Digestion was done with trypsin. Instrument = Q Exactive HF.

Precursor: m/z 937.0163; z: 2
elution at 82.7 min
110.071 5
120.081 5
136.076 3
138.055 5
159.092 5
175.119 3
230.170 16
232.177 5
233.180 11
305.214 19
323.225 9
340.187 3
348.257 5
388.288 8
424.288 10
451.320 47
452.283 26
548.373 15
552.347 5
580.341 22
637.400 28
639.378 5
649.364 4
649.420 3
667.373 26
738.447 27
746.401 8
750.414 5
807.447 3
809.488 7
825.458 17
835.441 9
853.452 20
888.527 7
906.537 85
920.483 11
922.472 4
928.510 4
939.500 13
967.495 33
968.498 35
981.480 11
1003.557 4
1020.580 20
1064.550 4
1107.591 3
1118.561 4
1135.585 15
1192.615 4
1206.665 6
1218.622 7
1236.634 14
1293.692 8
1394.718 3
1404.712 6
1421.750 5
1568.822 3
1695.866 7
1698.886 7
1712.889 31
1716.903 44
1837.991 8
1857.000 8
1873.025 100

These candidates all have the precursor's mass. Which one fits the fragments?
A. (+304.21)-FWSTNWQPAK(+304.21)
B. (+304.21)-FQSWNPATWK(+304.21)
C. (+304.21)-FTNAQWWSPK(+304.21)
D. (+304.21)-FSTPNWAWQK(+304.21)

B, (+304.21)-FQSWNPATWK(+304.21). Tally of matched b and y ions: 3 for A, 17 for B, 6 for C and 3 for D.

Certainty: very strong
Labelled peaks: 1873.025 (p), 906.537 (y5), 451.320 (y1), 968.498 (b5+i), 967.495 (b5), 637.400 (y2), 738.447 (y3), 452.283 (b1), 667.373 (b3), 580.341 (b2), 1020.580 (y6), 853.452 (b4), 305.214 (tag ion), 825.458 (a4), 1135.585 (b7), 1236.634 (b8), 939.500 (a5), 424.288 (a1), 835.441 (b4-H2O), 1293.692 (y8), 809.488 (y4), 1218.622 (b8-H2O), 888.527 (y5-H2O), 1206.665 (y7), 1404.712 (b9-H2O), 120.081 (immonium F), 159.092 (immonium W), 639.378 (a3), 1421.750 (y9), 552.347 (a2), 1064.550 (b6), 649.364 (b3-H2O), 928.510 (p-NH3^2), 1003.557 (y6-NH3), 1118.561 (b7-NH3), 1107.591 (a7)